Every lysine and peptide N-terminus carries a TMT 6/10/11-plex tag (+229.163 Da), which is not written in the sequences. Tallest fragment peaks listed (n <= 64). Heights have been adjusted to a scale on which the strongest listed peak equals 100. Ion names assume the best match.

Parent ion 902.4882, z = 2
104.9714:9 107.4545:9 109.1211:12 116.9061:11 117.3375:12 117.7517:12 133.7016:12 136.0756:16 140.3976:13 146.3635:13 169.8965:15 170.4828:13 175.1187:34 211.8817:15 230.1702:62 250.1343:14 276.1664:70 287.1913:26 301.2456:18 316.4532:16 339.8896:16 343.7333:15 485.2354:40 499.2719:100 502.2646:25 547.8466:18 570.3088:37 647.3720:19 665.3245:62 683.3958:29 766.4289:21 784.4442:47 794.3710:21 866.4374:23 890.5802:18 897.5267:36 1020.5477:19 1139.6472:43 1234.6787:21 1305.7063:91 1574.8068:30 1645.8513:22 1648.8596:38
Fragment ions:
* 175.1187 = y1 +R
* 276.1664 = y2 +T
* 502.2646 = y4 +PE
* 665.3245 = y5 +Y
* 794.3710 = y6 +E
* 1020.5477 = y8 +LL
* 1234.6787 = y10 +LT
* 1305.7063 = y11 +A
* 287.1913 = b1 +G
* 499.2719 = b3 +PD
* 570.3088 = b4 +A
* 683.3958 = b5 +L
* 784.4442 = b6 +T
* 897.5267 = b7 +L
* 1139.6472 = b9 +LE
* 485.2354 = y4-NH3
* 766.4289 = b6-H2O
* 136.0756 = immonium Y
* 230.1702 = cleaved tag
Shortlist:
- GPDALTLLEYPETR (confidence 99%)
Mods: only the fixed ones; Elemental formula: C78[13C]4H131N18[15N]O26; Theoretical neutral mass: 1802.9617 Da; Share of listed intensity explained: 67%; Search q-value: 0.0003; Source protein: CDK5 regulatory subunit associated protein 3 (CDK5RAP3, A0A8C0M3W4); Position in protein: 335-348

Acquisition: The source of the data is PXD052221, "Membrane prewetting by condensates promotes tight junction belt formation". The sample was sourced from Canis lupus familiaris. Experimental condition: strain: MDCK-II. The peptides come from proteins digested with trypsin. The peptides were measured on Orbitrap Fusion Lumos.